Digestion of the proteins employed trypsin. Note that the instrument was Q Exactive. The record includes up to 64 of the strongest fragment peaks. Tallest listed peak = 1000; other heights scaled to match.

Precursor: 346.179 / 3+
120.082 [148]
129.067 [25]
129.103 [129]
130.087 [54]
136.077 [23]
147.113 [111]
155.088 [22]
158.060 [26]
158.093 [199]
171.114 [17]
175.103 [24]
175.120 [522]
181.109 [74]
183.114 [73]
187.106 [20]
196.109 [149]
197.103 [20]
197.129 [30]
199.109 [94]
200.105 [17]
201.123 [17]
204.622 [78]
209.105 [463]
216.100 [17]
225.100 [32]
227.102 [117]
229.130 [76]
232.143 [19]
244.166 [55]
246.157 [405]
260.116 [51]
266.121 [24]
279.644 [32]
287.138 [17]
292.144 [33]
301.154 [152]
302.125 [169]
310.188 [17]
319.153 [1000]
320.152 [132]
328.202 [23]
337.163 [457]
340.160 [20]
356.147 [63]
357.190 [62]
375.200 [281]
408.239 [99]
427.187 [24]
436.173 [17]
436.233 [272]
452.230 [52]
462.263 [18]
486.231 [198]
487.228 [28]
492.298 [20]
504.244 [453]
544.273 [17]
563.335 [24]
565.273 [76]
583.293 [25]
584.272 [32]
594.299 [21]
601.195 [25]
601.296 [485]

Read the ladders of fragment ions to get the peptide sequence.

A neutral mass of 1035.515 Da follows from the precursor at m/z 346.179 with charge 3+.

The y-ion series, read from the C-terminus, with a start of 19.018 (water plus a proton):
y1 175.120: +156.102 = R
y2 246.157: +71.037 = A
y3 375.200: +129.043 = E
y4 504.244: +129.044 = E
y5 601.296: +97.052 = P
How far from the last y ion to MH+? 435.23 = residues left unassigned

The b ladder begins at 1.007 (a proton) and is read from the N-terminus:
b2 209.105: +208.098 = a gap that fits A + H (order open)
b3 337.163: +128.058 = Q
b4 436.233: +99.070 = V

The steps fix [gap 208.098]QVPEEAR, where a mass stands for residues that they leave open.

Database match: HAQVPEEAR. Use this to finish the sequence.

208.098 = HA (calculated 208.096)
The peptide's calculated mass is 1035.510 Da.

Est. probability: 0.99
Labelled peaks: 158.093 [y1-NH3], 175.120 [y1], 181.109 [a2], 197.129 [internal VP], 199.109 [internal PE-CO], 200.105 [internal AQ], 209.105 [b2], 227.102 [internal PE], 229.130 [y2-NH3], 246.157 [y2], 292.144 [y5-H2O++], 301.154 [y5++], 319.153 [b3-H2O], 337.163 [b3], 356.147 [internal PEE], 357.190 [y3-H2O], 375.200 [y3], 408.239 [a4], 427.187 [internal PEEA], 436.233 [b4], 486.231 [y4-H2O], 504.244 [y4], 583.293 [y5-H2O], 584.272 [y5-NH3], 601.296 [y5]